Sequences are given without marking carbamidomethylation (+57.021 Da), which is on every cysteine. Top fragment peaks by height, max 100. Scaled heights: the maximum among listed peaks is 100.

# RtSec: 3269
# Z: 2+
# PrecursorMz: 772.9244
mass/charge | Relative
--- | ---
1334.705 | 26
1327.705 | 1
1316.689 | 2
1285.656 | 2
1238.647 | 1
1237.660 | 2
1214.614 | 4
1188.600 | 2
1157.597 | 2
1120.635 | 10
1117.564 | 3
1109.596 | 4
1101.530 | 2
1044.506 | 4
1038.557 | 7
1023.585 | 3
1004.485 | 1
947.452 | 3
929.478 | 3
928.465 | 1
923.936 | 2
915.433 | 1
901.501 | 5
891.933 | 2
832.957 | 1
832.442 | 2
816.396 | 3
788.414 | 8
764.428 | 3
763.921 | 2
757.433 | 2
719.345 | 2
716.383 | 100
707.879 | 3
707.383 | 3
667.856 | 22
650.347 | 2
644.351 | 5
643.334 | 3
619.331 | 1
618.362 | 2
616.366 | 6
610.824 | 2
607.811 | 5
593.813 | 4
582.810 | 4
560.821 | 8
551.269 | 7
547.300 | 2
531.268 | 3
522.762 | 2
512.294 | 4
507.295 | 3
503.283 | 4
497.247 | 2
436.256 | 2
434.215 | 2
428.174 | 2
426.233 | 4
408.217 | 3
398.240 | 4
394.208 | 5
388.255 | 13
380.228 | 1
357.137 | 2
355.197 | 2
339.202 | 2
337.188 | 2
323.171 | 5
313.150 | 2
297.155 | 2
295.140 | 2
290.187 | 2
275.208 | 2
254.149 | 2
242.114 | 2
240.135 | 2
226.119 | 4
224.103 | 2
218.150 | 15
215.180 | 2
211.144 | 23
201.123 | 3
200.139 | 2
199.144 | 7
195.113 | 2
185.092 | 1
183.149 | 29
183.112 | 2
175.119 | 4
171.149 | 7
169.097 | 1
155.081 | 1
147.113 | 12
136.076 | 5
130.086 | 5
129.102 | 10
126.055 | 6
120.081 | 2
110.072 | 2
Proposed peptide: IPPQAHLGDLDGLAK - confident
Formula: C69H113N19O21; Calculated mass: 1543.8358 Da; Precursor error: -1.0 ppm; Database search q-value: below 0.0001; From protein: protochlorophyllide reductase (POR, D8LBZ8)
What each peak is:
m/z 110.072: imm. H
m/z 129.102: y1-H2O
m/z 130.086: y1-NH3
m/z 147.113: y1
m/z 183.149: a2
m/z 195.113: int. PP
m/z 200.139: y2-H2O
m/z 201.123: y2-NH3
m/z 211.144: b2
m/z 218.150: y2
m/z 226.119: int. PQ
m/z 290.187: b3-H2O
m/z 297.155: int. PQA
m/z 323.171: int. PPQ
m/z 388.255: y4
m/z 394.208: int. PPQA
m/z 434.215: int. PQAH
m/z 436.256: b4
m/z 503.283: y5
m/z 507.295: b5
m/z 531.268: int. PPQAH
m/z 547.300: int. PQAHL
m/z 607.811: b12(2+)
m/z 616.366: y6
m/z 619.331: y12(2+)
m/z 644.351: b6
m/z 667.856: y13(2+)
m/z 707.383: y14-H2O(2+)
m/z 707.879: y14-H2O(2+) iso1
m/z 716.383: y14(2+)
m/z 757.433: b7
m/z 763.921: precursor-H2O(2+)
m/z 764.428: precursor-H2O(2+) iso1
m/z 788.414: y8
m/z 901.501: y9
m/z 929.478: b9
m/z 1038.557: y10
m/z 1109.596: y11
m/z 1157.597: b11
m/z 1214.614: b12
m/z 1237.660: y12
m/z 1316.689: y13-H2O
m/z 1327.705: b13
m/z 1334.705: y13

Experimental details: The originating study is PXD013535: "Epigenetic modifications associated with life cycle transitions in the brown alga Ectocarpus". Organism of origin: Ectocarpus siliculosus. The sample: strain: Ec32; material: histones from isolated nuclei; extract: acid-extracted histones, SDS-PAGE gel band, protease digest. Enzymatic digestion was performed using trypsin. MS/MS on Q Exactive HF-X, fragmentation by HCD.